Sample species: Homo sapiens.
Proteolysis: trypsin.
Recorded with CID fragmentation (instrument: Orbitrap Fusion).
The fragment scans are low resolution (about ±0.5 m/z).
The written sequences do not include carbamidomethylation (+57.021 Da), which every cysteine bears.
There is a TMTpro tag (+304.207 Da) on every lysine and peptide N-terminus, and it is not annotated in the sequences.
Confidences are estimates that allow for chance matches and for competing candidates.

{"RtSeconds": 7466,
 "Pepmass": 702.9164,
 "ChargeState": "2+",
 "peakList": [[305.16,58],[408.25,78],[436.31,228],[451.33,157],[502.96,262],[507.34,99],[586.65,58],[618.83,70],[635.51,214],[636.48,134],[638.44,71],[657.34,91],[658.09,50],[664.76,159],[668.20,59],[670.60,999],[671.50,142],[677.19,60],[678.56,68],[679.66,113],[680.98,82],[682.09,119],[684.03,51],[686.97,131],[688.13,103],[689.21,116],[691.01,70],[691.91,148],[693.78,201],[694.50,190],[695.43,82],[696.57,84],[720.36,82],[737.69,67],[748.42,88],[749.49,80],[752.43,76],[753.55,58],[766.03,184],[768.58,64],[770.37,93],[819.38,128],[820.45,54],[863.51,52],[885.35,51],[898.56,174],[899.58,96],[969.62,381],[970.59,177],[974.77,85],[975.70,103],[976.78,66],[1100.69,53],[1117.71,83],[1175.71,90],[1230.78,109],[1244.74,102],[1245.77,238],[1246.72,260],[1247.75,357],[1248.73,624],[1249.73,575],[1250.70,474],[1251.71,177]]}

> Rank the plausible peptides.
MAGAIAQGLIR
Est. probability: 99%

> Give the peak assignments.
[(657.34, "y(6)"), (898.56, "y(9)"), (969.62, "y(10)"), (436.31, "b(1)"), (507.34, "b(2)"), (635.51, "b(4)"), (748.42, "b(5)"), (819.38, "b(6)"), (1117.71, "b(9)"), (1230.78, "b(10)"), (752.43, "y(7)-H2O"), (1100.69, "b(9)-NH3"), (408.25, "a(1)"), (693.78, "prec-H2O++"), (820.45, "b(6) M+1"), (899.58, "y(9) M+1"), (970.59, "y(10) M+1")]

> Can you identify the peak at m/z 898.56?
For m/z 898.56, the assignment is y(9): the last 9 residues (GAIAQGLIR), charge 1+.